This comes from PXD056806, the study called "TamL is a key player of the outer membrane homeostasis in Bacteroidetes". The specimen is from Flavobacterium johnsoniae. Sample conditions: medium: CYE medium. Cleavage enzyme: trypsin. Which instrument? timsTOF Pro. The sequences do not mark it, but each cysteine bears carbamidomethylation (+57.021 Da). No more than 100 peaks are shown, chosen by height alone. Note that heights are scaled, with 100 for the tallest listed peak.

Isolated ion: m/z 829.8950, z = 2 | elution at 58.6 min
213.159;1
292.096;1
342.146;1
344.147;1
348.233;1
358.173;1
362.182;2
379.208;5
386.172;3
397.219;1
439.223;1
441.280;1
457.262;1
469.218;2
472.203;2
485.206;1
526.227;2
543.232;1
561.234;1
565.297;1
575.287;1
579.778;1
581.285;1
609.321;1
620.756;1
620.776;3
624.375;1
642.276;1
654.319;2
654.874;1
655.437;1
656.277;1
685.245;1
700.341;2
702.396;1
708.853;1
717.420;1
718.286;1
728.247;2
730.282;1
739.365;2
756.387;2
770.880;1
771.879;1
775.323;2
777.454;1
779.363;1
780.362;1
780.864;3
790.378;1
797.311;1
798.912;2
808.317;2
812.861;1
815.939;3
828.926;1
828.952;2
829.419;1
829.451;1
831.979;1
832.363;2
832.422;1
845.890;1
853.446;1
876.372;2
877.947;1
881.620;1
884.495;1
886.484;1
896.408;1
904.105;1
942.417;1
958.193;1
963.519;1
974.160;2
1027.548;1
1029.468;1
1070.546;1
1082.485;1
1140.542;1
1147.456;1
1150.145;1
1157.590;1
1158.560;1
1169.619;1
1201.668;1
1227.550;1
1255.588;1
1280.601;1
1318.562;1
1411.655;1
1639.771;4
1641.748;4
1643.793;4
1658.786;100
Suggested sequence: VGETDSADKFMVFGR (strong)
Chemical formula: C72H111N19O24S
Calculated mass: 1657.7770 Da
Bond coverage: 6 of 14
Source protein: Large ribosomal subunit assembly factor BipA (bipA, A0A1M5JGF5)
Observed mass: 1657.775 Da
Stretches of unproven order: V1-D5, A7-D8, M11-V12, F13-R15
Fragment annotation: y3 = 379.208, y5 = 609.321, y6 = 756.387, y7 = 884.495, y9 = 1070.546, y10 = 1157.590, b8 = 775.323, b12 = 1280.601, y3-NH3 = 362.182, y6-NH3 = 739.365, y10-NH3 = 1140.542, y11-NH3 = 1255.588, b7-H2O = 642.276, prec = 1658.786